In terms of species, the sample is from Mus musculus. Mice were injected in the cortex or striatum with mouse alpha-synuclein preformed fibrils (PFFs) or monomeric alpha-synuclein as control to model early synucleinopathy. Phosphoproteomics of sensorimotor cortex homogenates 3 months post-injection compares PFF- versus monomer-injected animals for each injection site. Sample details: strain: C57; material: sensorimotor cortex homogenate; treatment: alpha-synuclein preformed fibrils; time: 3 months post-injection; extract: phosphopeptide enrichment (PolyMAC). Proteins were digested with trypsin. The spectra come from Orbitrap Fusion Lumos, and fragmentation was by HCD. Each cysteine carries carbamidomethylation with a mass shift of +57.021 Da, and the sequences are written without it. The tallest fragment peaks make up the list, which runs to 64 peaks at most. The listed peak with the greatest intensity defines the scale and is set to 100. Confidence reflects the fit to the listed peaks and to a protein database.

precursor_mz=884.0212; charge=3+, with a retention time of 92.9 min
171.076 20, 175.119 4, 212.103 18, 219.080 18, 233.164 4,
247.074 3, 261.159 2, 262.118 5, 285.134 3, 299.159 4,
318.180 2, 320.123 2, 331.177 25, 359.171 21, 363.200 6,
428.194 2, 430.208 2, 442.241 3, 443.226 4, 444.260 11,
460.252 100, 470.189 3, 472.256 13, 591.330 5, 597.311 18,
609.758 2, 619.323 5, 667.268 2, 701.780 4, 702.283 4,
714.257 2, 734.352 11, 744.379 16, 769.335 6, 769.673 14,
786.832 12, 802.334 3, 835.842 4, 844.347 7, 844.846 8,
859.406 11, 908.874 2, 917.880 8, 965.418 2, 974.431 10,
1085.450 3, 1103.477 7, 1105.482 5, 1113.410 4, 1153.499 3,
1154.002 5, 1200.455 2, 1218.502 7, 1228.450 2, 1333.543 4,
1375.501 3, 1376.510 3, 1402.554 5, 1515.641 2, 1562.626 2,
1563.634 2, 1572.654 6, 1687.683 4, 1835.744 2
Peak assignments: y(1)+ (175.119) | PGG internal (212.103) | a(2)+ (219.080) | FL-CO internal (233.164) | b(2)+ (247.074) | FL internal (261.159) | GGF internal (262.118) | FH internal (285.134) | y(5)++ (299.159) | GFL internal (318.180) | FDG internal (320.123) | PGGF internal (359.171) | y(3)+ (363.200) | y(7)++ (430.208) | y(4)-H2O+ (442.241) | y(4)-NH3+ (443.226) | y(4)+ (460.252) | PGGFL internal (472.256) | y(5)+ (597.311) | y(10)++ (609.758) | PGGFLF internal (619.323) | y(11)++ (667.268) | y(12)-H3PO4++ (701.780) | y(12)-H3PO4++ isotope (702.283) | y(6)+ (744.379) | y(14)-H3PO4++ (786.832) | y(15)-H3PO4++ (844.347) | y(15)-H3PO4++ isotope (844.846) | y(7)+ (859.406) | y(16)-H3PO4++ (917.880) | y(8)+ (974.431) | y(9)+ (1103.477) | y(21)-H3PO4++ (1153.499) | y(21)-H3PO4++ isotope (1154.002) | y(10)+ (1218.502) | y(12)-H3PO4+ (1402.554) | y(13)-H3PO4+ (1515.641) | y(14)-H3PO4+ (1572.654) | y(15)-H3PO4+ (1687.683)
Best match: DMPGGFLFDGLS[Phospho]DDEDDFHPSTR (very strong, 99%)
Molecular formula: C111H157N28O44PS | Calculated mass: 2649.0367 Da | Bonds covered: 11 of 22